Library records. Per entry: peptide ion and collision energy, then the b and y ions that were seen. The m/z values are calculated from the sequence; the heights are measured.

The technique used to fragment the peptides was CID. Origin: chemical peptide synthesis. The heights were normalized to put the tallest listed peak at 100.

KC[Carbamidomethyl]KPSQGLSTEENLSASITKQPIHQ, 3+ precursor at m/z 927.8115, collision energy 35
mz:1659.801 | height:1.2 | label:b15
mz:1572.769 | height:3.6 | label:b14
mz:1565.828 | height:2.4 | label:y14
mz:1459.685 | height:1.2 | label:b13
mz:1436.786 | height:3.6 | label:y13
mz:1345.642 | height:2.4 | label:b12
mz:1327.166 | height:8.3 | label:y24++
mz:1322.743 | height:7.1 | label:y12
mz:1318.179 | height:17.9 | label:b24++
mz:1249.650 | height:86.9 | label:b23++
mz:1247.151 | height:19.1 | label:y23++
mz:1216.599 | height:8.3 | label:b11
mz:1209.659 | height:28.6 | label:y11
mz:1193.108 | height:7.1 | label:b22++
mz:1183.103 | height:98.8 | label:y22++
mz:1144.581 | height:47.6 | label:b21++
mz:1134.577 | height:3.6 | label:y21++
mz:1122.627 | height:16.7 | label:y10
mz:1091.061 | height:9.5 | label:y20++
mz:1087.556 | height:6.0 | label:b10
mz:1080.552 | height:40.5 | label:b20++
mz:1051.589 | height:33.3 | label:y9
mz:1027.032 | height:17.9 | label:y19++
mz:1016.504 | height:21.4 | label:b19++
mz:998.521 | height:4.8 | label:y18++
mz:986.509 | height:6.0 | label:b9
mz:965.981 | height:22.6 | label:b18++
mz:964.557 | height:17.9 | label:y8
mz:941.979 | height:2.4 | label:y17++
mz:909.439 | height:100.0 | label:b17++
mz:899.477 | height:29.8 | label:b8
mz:898.463 | height:11.9 | label:y16++
mz:865.923 | height:33.3 | label:b16++
mz:851.473 | height:54.8 | label:y7
mz:847.939 | height:7.1 | label:y15++
mz:830.404 | height:19.1 | label:b15++
mz:786.393 | height:25.0 | label:b7
mz:783.418 | height:9.5 | label:y14++
mz:750.426 | height:21.4 | label:y6
mz:730.346 | height:13.1 | label:b13++
mz:729.371 | height:14.3 | label:b6
mz:718.896 | height:7.1 | label:y13++
mz:673.324 | height:8.3 | label:b12++
mz:661.875 | height:6.0 | label:y12++
mz:622.331 | height:8.3 | label:y5
mz:608.803 | height:3.6 | label:b11++
mz:605.333 | height:21.4 | label:y11++
mz:601.313 | height:3.6 | label:b5
mz:561.817 | height:4.8 | label:y10++
mz:544.282 | height:2.4 | label:b10++
mz:526.298 | height:4.8 | label:y9++
mz:514.281 | height:1.2 | label:b4
mz:494.272 | height:25.0 | label:y4
mz:482.782 | height:3.6 | label:y8++
mz:450.242 | height:2.4 | label:b8++
mz:426.240 | height:2.4 | label:y7++
mz:417.228 | height:8.3 | label:b3
mz:397.219 | height:2.4 | label:y3
mz:365.189 | height:1.2 | label:b6++
mz:289.133 | height:6.0 | label:b2
mz:284.135 | height:9.5 | label:y2

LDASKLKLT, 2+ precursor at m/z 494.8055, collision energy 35
mz:875.520 | height:8.0 | label:y8
mz:869.545 | height:12.0 | label:b8
mz:760.493 | height:26.0 | label:y7
mz:756.461 | height:20.0 | label:b7
mz:689.456 | height:13.0 | label:y6
mz:628.366 | height:10.0 | label:b6
mz:602.424 | height:8.0 | label:y5
mz:515.282 | height:4.0 | label:b5
mz:474.329 | height:10.0 | label:y4
mz:438.263 | height:29.0 | label:y8++
mz:435.276 | height:100.0 | label:b8++
mz:387.187 | height:3.0 | label:b4
mz:380.750 | height:56.0 | label:y7++
mz:378.734 | height:5.0 | label:b7++
mz:361.245 | height:6.0 | label:y3
mz:345.231 | height:3.0 | label:y6++
mz:301.715 | height:2.0 | label:y5++
mz:300.155 | height:5.0 | label:b3
mz:233.150 | height:11.0 | label:y2
mz:229.118 | height:23.0 | label:b2

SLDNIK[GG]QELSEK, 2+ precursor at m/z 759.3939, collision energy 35
mz:1371.675 | height:10.0 | label:b11
mz:1317.664 | height:8.0 | label:y10
mz:1242.632 | height:6.0 | label:b10
mz:1202.638 | height:8.0 | label:y9
mz:1155.600 | height:26.0 | label:b9
mz:1088.595 | height:16.0 | label:y8
mz:1042.516 | height:11.0 | label:b8
mz:975.511 | height:100.0 | label:y7
mz:913.474 | height:9.0 | label:b7
mz:785.415 | height:14.0 | label:b6
mz:733.373 | height:62.0 | label:y6
mz:715.878 | height:17.0 | label:y11++
mz:686.341 | height:1.0 | label:b11++
mz:659.336 | height:70.0 | label:y10++
mz:621.820 | height:2.0 | label:b10++
mz:605.314 | height:27.0 | label:y5
mz:601.822 | height:34.0 | label:y9++
mz:544.801 | height:11.0 | label:y8++
mz:543.277 | height:24.0 | label:b5
mz:488.259 | height:4.0 | label:y7++
mz:476.271 | height:22.0 | label:y4
mz:430.193 | height:10.0 | label:b4
mz:363.187 | height:35.0 | label:y3
mz:316.150 | height:3.0 | label:b3
mz:276.155 | height:4.0 | label:y2

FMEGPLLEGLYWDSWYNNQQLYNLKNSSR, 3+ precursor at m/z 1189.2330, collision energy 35
mz:1987.894 | height:4.0 | label:b16
mz:1696.290 | height:4.0 | label:b28++
mz:1638.751 | height:4.0 | label:b14
mz:1609.258 | height:2.0 | label:b26++
mz:1579.770 | height:4.0 | label:y26++
mz:1551.719 | height:100.0 | label:b13
mz:1502.733 | height:4.0 | label:y24++
mz:1464.755 | height:2.0 | label:y12
mz:1446.191 | height:26.0 | label:y23++
mz:1436.692 | height:6.0 | label:b12
mz:1389.649 | height:88.0 | label:y22++
mz:1350.712 | height:6.0 | label:y11
mz:1325.128 | height:80.0 | label:y21++
mz:1296.617 | height:10.0 | label:y20++
mz:1250.613 | height:8.0 | label:b11
mz:1240.075 | height:50.0 | label:y19++
mz:1222.654 | height:4.0 | label:y10
mz:1158.543 | height:46.0 | label:y18++
mz:1094.595 | height:6.0 | label:y9
mz:1087.549 | height:16.0 | label:b10
mz:1065.504 | height:26.0 | label:y17++
mz:981.511 | height:8.0 | label:y8
mz:974.465 | height:8.0 | label:b9
mz:964.474 | height:8.0 | label:y15++
mz:917.444 | height:14.0 | label:b8
mz:871.434 | height:16.0 | label:y14++
mz:818.448 | height:10.0 | label:y7
mz:789.903 | height:14.0 | label:y13++
mz:788.401 | height:18.0 | label:b7
mz:732.881 | height:10.0 | label:y12++
mz:704.405 | height:4.0 | label:y6
mz:675.317 | height:8.0 | label:b6
mz:611.831 | height:4.0 | label:y10++
mz:591.321 | height:6.0 | label:y5
mz:465.180 | height:2.0 | label:b4
mz:463.226 | height:4.0 | label:y4
mz:408.159 | height:2.0 | label:b3